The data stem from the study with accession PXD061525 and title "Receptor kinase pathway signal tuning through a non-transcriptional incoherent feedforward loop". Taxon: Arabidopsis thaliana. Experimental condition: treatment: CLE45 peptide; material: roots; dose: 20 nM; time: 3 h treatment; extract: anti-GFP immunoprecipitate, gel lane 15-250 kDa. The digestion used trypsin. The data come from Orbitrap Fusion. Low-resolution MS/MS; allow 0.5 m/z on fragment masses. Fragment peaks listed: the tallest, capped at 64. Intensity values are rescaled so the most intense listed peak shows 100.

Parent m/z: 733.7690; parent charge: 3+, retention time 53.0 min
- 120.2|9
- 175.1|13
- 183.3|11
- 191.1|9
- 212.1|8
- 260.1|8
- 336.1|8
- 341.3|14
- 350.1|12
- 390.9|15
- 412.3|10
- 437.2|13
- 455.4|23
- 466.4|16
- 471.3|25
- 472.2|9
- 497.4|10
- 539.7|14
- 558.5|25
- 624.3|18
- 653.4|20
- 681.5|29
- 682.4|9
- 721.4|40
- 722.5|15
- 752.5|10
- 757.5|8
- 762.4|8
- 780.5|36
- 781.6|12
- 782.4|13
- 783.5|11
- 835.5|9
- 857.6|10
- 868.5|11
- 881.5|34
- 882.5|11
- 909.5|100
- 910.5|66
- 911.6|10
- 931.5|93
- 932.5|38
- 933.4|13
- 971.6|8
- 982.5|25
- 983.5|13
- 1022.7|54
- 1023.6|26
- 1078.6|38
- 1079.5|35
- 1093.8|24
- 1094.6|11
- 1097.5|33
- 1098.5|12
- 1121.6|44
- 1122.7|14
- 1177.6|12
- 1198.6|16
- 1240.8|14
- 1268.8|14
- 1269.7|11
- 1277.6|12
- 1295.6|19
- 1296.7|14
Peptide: RIIAGIGVEIVFPIYSPNIK
Conf.: almost certain, 99%
Chemical formula: C105H171N25O26
Mass error: +1.1 ppm
Bonds covered: 10 of 19
Observed mass: 2198.285 Da
Fragment matches: 260.1 [y2]; 471.3 [y4]; 721.4 [y6]; 931.5 [y8]; 466.4 [y8++]; 1078.6 [y9]; 1177.6 [y10]; 624.3 [b6]; 681.5 [b7]; 341.3 [b7++]; 780.5 [b8]; 390.9 [b8++]; 909.5 [b9]; 455.4 [b9++]; 1022.7 [b10]; 1121.6 [b11]; 1268.8 [b12]; 762.4 [b8-H2O]; 653.4 [a7]; 752.5 [a8]; 120.2 [immonium F]; 472.2 [y4 iso1]; 682.4 [b7 iso1]; 722.5 [y6 iso1]; 781.6 [b8 iso1]; 910.5 [b9 iso1]; 932.5 [y8 iso1]; 1023.6 [b10 iso1]; 1122.7 [b11 iso1]; 1269.7 [b12 iso1]